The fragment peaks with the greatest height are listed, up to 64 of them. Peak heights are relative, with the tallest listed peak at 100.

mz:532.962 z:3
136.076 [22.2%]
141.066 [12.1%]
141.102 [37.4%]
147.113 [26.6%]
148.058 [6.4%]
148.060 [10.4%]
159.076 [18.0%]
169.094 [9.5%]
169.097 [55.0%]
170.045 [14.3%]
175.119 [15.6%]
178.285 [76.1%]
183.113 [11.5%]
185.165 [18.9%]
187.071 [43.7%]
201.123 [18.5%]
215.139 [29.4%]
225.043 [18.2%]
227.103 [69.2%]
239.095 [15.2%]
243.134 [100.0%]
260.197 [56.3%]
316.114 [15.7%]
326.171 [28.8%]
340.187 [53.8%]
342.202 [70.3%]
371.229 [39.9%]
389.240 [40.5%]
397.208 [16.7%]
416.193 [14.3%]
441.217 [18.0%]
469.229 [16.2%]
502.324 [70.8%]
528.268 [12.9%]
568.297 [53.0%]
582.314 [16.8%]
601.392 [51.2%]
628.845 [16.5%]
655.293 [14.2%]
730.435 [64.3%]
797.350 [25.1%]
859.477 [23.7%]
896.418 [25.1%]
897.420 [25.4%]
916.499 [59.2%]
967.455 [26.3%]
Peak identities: {"147.11": "y(1)+", "260.20": "y(2)+", "389.24": "y(3)+", "502.32": "y(4)+", "601.39": "y(5)+", "730.44": "y(6)+", "859.48": "y(7)+", "916.50": "y(8)+", "243.13": "b(2)+", "342.20": "b(3)+", "568.30": "b(5)+", "371.23": "y(3)-H2O+", "215.14": "a(2)+", "159.08": "int(GE-CO)", "187.07": "int(GE)", "227.10": "int(PE)", "316.11": "int(GEE)", "326.17": "int(EVP)", "340.19": "int(PEI)", "397.21": "int(PEIG)", "655.29": "int(PEIGEE)"}
Proposed sequence: IEVPEIGEEVIEIK (0.99)
Modifications: none
Molecular formula: C72H121N15O25
Intensity explained: 64%
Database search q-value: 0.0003
From protein: Transcription termination/antitermination protein NusA (nusA, P0AFF8)
Species: Escherichia coli
Residues whose order the peaks leave open: I1-E2, P4-E5

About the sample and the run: The specimen is from Escherichia coli. Sample conditions: run type: fraction series; strain: K12; material: affinity pull-down eluate from cell lysate; genotype: SPA-tagged nusG; treatment: anti-FLAG pull-down, bait NusG; extract: sulfo-SDA crosslinked tryptic peptides, peptide size exclusion fraction; fraction: SEC fraction 08. The proteins had been digested by trypsin. Mass spectrometer: Orbitrap Fusion Lumos.